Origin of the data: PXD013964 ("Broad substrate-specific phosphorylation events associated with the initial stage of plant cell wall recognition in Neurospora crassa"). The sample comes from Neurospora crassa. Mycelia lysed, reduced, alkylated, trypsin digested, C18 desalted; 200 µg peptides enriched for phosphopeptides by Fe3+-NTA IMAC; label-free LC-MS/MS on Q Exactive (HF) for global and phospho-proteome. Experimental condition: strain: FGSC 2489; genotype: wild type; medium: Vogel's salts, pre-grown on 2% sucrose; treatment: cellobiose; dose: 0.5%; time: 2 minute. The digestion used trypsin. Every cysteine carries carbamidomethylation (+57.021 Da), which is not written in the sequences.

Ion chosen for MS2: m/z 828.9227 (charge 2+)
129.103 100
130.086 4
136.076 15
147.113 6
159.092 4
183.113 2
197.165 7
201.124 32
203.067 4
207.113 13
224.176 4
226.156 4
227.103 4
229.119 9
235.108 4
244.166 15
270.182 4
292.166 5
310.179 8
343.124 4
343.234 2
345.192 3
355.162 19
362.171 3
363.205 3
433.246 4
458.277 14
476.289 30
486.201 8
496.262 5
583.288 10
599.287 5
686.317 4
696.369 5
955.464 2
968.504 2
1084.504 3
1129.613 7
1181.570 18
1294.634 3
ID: AYKLPEQMLSWYK (confidence 99%)
Matched intensity: 73% | Bonds covered: 10 of 12 | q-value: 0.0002 | From protein: Farnesyl pyrophosphate synthase (fpp, Q92250) | Species: Neurospora crassa | Measured neutral mass: 1655.831 Da | Order not fixed by the main ion series: A1-Y2, Q7-M8
Labelled peaks: y1-H2O 129.103, y1-NH3 130.086, imm. Y 136.076, y1 147.113, imm. W 159.092, a2 207.113, b2 235.108, y2-H2O 292.166, y2 310.179, b3-H2O 345.192, internal PEQ 355.162, b3 363.205, b4-H2O 458.277, b4 476.289, internal PEQM 486.201, y3 496.262, y4 583.288, internal PEQML 599.287, internal PEQMLS 686.317, y5 696.369, y7 955.464, y8 1084.504, y9 1181.570, y10 1294.634